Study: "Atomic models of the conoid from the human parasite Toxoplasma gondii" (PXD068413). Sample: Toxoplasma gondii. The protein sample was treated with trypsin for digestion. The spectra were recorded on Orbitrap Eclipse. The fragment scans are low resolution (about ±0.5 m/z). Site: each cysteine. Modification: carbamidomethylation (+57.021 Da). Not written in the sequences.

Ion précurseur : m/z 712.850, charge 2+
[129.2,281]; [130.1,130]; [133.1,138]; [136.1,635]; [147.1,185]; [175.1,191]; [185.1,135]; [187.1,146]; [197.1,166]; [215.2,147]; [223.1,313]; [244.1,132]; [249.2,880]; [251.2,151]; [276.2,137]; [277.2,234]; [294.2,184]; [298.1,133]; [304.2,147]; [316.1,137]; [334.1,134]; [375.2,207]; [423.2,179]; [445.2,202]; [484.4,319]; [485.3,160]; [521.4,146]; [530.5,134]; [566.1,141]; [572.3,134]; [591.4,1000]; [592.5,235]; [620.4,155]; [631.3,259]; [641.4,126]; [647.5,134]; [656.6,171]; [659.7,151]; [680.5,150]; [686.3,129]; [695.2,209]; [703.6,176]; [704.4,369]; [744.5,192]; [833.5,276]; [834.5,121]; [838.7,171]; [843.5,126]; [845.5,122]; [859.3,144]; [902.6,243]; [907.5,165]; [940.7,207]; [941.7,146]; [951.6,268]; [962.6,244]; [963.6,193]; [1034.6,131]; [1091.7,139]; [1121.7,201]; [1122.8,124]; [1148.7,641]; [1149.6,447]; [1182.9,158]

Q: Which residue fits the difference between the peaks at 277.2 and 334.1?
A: Peak-to-peak difference 56.9; matches glycine (G), residue mass 57.0.

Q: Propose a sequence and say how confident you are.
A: LYGEEELPAEFK
Chance of being right: 99%

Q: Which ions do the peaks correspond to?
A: 147.1 [y1], 294.2 [y2], 423.2 [y3], 591.4 [y5], 704.4 [y6], 833.5 [y7], 962.6 [y8], 1091.7 [y9], 1148.7 [y10], 656.6 [y11++], 277.2 [b2], 334.1 [b3], 129.2 [y1-H2O], 276.2 [y2-H2O], 445.2 [b4-H2O], 249.2 [a2], 136.1 [Imm-Y], 1149.6 [y10 isotope]